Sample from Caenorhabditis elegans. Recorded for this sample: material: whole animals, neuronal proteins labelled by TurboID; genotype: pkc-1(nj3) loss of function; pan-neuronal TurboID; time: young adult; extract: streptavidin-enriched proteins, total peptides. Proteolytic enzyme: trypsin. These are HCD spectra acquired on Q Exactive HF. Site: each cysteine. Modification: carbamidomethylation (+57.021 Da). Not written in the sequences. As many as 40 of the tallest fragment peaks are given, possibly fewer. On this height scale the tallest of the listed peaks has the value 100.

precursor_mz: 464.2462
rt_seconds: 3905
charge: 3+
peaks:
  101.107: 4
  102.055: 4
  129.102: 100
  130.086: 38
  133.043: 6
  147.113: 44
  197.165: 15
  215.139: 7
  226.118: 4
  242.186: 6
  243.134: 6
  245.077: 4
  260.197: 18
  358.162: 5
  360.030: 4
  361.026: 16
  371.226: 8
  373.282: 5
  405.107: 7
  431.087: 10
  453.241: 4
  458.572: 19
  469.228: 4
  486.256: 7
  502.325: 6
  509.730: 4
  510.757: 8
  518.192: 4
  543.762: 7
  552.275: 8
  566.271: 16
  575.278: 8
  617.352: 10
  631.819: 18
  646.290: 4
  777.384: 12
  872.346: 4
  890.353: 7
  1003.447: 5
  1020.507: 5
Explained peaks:
y1-H2O 129.102
y1 147.113
y1-NH3 130.086
precursor-NH3^3 458.572
y10^2 631.819
y2 260.197
b9^2 566.271
y6 777.384
y5 617.352
y9^2 575.278
y8^2 510.757
b3 371.226
b4 486.256
internal IE-CO 215.139
internal CDE 405.107
Imm-C(cam) 133.043
internal IE 243.134
y4 502.325
b2 242.186
internal IED 358.162
y3 373.282
y8 1020.507
y7^2 453.241
internal ED 245.077
b8^2 509.730
internal CDEI 518.192
Imm-E 102.055
b4-NH3 469.228
a1 101.107
Candidate peptides:
1. KIEDKCDEILK, almost certain
Matched intensity: 82%
Cleavages seen: 10 of 10
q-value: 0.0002
From protein: Heat shock protein hsp-1 (hsp-1, P09446)
Taxon: Caenorhabditis elegans